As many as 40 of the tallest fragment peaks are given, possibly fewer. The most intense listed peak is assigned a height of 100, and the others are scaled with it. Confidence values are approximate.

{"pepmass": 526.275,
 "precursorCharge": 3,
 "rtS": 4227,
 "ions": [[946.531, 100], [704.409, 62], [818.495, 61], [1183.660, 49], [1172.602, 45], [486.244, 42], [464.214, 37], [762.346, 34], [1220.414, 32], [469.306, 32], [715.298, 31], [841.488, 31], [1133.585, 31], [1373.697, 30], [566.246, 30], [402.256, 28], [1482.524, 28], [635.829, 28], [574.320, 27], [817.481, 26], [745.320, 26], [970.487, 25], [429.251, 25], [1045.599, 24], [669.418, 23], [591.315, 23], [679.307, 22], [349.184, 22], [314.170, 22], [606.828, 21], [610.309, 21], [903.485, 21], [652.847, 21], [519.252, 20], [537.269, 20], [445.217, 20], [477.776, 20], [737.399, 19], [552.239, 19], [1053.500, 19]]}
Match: SWNGSVEILKNW(+15.99)K
Reliability: fair
Neutral mass: 1575.803 Da
Assignments:
y7: 946.531
y5: 704.409
y10-NH3: 1172.602
y6: 817.481
y8: 1045.599
y4: 591.315
y2: 349.184
y3-H2O: 445.217

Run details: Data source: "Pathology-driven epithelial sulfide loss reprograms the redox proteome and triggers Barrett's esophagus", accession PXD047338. The sample material stems from Homo sapiens. The proteins were cleaved with trypsin. Instrument of acquisition: timsTOF Pro 2.